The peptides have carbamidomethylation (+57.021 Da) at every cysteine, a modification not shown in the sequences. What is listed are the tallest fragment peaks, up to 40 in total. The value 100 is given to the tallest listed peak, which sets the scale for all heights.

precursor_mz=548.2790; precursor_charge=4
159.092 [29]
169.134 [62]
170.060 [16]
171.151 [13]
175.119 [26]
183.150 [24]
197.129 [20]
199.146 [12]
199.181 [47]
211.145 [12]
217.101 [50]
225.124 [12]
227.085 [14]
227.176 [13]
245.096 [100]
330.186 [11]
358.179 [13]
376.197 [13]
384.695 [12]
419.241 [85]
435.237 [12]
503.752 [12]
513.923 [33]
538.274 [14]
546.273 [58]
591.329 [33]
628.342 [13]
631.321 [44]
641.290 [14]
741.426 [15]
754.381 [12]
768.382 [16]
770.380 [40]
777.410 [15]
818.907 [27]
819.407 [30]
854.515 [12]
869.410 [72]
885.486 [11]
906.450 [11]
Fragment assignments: 175.119 = y1+; 419.241 = y3+; 631.321 = y5+; 768.382 = y6+; 384.695 = y6++; 538.274 = y9++; 770.380 = y13++; 513.923 = y13+++; 818.907 = y14++; 546.273 = y14+++; 245.096 = b2+; 358.179 = b3+; 227.085 = b2-H2O+; 217.101 = a2+; 330.186 = a3+; 169.134 = internal-PV-CO; 183.150 = internal-IP-CO; 197.129 = internal-PV; 211.145 = internal-IP; 819.407 = y14++ isotope
First choice: (+26.02)-M(+15.99)AIPVPPGFYHAVHPDPFR (probable, 85%)
Theoretical neutral mass: 2189.0881 Da; Explained intensity: 64%; From protein: Alanine--glyoxylate aminotransferase 2, mitochondrial (A0A8R1WNA8); Protein positions: 188-206; Precursor neutral mass: 2189.087 Da; Stretches of unproven order: M1-A2, P4-V5, P7-Y10, H11-V13, P15-D16, P17-F18

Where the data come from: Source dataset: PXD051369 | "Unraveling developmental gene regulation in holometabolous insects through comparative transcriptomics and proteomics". Source organism: Bombyx mori. Conditions of this sample: material: whole animal; time: pupa, day 3 post-pupation; stage: pupa. Digest: trypsin. MS instrument: Orbitrap Exploris 480 | fragmentation: HCD.